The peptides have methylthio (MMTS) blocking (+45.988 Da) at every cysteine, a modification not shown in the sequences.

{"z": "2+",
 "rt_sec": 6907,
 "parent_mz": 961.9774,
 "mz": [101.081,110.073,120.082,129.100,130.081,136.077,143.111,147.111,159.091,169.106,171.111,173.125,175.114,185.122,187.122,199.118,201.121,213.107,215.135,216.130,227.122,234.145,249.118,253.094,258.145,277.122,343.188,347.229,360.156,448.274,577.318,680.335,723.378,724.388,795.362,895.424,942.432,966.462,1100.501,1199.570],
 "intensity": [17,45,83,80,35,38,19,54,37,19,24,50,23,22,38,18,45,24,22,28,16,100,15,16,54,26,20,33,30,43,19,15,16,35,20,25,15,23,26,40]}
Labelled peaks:
147.111 y1 +K
234.145 y2 +S
347.229 y3 +L
448.274 y4 +T
577.318 y5 +E
724.388 y6 +F
201.121 b2 +SL
258.145 b3 +G
680.335 b7
795.362 b8 +D
942.432 b9 +F
1100.501 b11 +SA
1199.570 b12 +V
129.100 y1-H2O
171.111 internal LG
253.094 internal DH
110.073 immonium H
120.082 immonium F
Hits:
1. SLGLGDHDFSAVFETLSK	0.99
Modified residues: none; Backbone bonds with an ion: 12 of 17; Neutral mass: 1921.940 Da; Order not fixed by the main ion series: S1-L2, L4-H7, S10-A11

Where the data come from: The biological material was derived from Solanum tuberosum. The sample: material: tuber tissue. The proteins were cleaved with trypsin. Measured on Q Exactive.